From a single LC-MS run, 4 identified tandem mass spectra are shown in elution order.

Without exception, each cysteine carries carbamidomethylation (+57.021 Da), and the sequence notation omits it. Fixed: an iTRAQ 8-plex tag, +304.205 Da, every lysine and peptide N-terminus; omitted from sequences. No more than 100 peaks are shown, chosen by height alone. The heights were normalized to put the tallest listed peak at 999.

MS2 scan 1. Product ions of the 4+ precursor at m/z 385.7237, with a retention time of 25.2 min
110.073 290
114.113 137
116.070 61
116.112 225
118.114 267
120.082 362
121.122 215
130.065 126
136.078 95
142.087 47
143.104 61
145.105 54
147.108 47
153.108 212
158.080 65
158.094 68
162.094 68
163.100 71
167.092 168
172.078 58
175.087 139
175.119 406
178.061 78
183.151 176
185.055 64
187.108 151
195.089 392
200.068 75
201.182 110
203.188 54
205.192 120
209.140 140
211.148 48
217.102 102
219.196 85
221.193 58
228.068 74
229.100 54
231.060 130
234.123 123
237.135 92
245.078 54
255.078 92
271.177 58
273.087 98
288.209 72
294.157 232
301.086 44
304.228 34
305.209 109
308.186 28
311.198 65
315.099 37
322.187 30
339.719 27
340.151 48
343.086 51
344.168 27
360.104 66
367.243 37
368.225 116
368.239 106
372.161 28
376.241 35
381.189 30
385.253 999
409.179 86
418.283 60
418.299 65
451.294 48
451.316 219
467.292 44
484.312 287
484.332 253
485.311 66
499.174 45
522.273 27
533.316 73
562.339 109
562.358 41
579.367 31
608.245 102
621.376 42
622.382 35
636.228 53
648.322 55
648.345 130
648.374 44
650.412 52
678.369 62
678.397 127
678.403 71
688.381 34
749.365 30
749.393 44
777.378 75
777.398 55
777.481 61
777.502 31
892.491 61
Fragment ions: 114.11 -> reporter ion | 116.11 -> reporter ion | 118.11 -> reporter ion | 121.12 -> reporter ion | 305.21 -> whole tag | 418.30 -> b1 | 451.32 -> y1 | 533.32 -> b2 | 562.36 -> y2-NH3 | 579.37 -> y2 | 648.35 -> b3 | 650.41 -> y3 | 749.39 -> a4 | 777.40 -> b4
Possible peptides:
- LDDEIAQK: 90%

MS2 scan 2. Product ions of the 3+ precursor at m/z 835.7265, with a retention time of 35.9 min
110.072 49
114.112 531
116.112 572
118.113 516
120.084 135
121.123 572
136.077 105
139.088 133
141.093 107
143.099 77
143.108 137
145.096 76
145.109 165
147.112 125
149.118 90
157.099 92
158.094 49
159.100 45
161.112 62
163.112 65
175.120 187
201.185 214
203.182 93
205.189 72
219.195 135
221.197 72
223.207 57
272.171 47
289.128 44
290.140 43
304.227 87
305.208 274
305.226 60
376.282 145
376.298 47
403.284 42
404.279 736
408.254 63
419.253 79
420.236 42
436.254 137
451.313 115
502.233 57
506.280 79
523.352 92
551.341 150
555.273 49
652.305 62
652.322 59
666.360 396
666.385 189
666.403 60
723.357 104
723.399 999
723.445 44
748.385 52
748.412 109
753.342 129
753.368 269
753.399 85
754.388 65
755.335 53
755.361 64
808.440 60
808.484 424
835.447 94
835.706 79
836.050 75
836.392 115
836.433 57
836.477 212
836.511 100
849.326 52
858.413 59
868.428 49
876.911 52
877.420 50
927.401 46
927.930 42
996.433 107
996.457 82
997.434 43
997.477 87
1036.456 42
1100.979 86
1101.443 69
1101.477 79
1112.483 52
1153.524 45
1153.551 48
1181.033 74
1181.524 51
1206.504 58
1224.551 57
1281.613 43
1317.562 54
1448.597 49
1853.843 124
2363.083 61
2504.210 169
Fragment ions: 114.11 -> reporter ion | 116.11 -> reporter ion | 118.11 -> reporter ion | 121.12 -> reporter ion | 158.09 -> y1-NH3 | 175.12 -> y1 | 289.13 -> y2-NH3 | 408.25 -> a1 | 436.25 -> b1 | 652.32 -> b3 | 753.37 -> b4 | 755.36 -> b10++ | 876.91 -> b12++ | 877.42 -> b12++ 13C | 996.46 -> y8 | 1153.55 -> b7 | 1224.55 -> y10 | 1281.61 -> b8 | 1853.84 -> y15
Possible peptides:
- MTDTERDQIDQDAQTFMR: 90%

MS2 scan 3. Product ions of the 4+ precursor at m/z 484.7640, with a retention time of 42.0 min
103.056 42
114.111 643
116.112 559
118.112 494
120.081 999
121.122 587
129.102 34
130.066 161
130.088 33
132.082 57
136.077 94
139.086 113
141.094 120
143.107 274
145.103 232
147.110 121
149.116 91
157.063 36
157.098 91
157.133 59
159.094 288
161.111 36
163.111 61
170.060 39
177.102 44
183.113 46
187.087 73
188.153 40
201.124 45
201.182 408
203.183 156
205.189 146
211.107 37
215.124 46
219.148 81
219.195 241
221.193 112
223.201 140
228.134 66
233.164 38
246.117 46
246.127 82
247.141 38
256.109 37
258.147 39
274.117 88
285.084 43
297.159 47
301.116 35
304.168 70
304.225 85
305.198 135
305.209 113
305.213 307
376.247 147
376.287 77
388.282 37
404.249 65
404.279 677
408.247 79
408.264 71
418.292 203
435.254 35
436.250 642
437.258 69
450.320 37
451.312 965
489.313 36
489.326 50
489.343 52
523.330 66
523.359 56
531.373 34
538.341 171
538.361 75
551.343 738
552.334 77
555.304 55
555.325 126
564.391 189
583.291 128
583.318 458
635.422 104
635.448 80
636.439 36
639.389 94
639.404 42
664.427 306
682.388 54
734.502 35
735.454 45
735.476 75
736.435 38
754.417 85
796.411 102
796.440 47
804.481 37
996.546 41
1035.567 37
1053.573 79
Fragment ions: 114.11 -> reporter ion | 116.11 -> reporter ion | 118.11 -> reporter ion | 121.12 -> reporter ion | 159.09 -> imm. W | 228.13 -> int GGL | 305.21 -> whole tag | 408.26 -> a1 | 436.25 -> b1 | 451.31 -> y1 | 538.34 -> y2 | 555.33 -> a2 | 583.32 -> b2 | 639.40 -> y3 | 682.39 -> b3 | 754.42 -> y4 | 796.44 -> b5 | 996.55 -> b7
Possible peptides:
- MFVGGLSWDTSK: 99%

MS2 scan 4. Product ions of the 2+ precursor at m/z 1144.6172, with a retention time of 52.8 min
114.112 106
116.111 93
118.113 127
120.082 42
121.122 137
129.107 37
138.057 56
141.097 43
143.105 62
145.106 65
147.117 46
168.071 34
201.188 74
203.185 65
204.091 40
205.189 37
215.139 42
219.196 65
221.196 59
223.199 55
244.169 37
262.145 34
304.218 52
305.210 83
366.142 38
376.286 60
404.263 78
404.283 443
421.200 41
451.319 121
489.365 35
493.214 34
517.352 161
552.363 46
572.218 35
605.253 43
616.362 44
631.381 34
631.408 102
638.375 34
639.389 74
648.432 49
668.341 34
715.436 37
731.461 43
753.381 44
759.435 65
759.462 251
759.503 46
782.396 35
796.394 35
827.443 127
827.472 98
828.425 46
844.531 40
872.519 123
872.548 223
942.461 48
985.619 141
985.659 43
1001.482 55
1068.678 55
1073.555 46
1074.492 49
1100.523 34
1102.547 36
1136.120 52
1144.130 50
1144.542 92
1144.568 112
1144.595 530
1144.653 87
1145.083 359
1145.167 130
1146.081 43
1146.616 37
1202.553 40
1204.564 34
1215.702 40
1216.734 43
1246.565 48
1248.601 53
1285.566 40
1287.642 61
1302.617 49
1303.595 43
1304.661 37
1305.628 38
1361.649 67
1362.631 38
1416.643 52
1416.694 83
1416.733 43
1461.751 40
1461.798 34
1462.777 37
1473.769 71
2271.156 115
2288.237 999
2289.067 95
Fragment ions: 114.11 -> reporter ion | 116.11 -> reporter ion | 118.11 -> reporter ion | 121.12 -> reporter ion | 305.21 -> whole tag | 376.29 -> a1 | 404.28 -> b1 | 451.32 -> y1 | 489.37 -> a2 | 552.36 -> y2 | 631.41 -> b3 | 639.39 -> y3 | 759.46 -> b4 | 827.47 -> y5 | 872.55 -> b5 | 985.62 -> b6 | 1068.68 -> b7-H2O | 1136.12 -> parent-NH3++ | 1202.55 -> y8 | 1215.70 -> b8 | 1303.60 -> y9 | 1416.69 -> y10 | 1461.80 -> b10 | 2288.24 -> parent
Possible peptides:
- VINQILTEMDGMSTK: 99%

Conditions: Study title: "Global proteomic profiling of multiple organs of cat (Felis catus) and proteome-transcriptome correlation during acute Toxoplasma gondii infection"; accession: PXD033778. The sample is from Felis catus. Recorded for this sample: time: 7 days post-infection. Protease used: trypsin. The peptides were measured on TripleTOF 5600.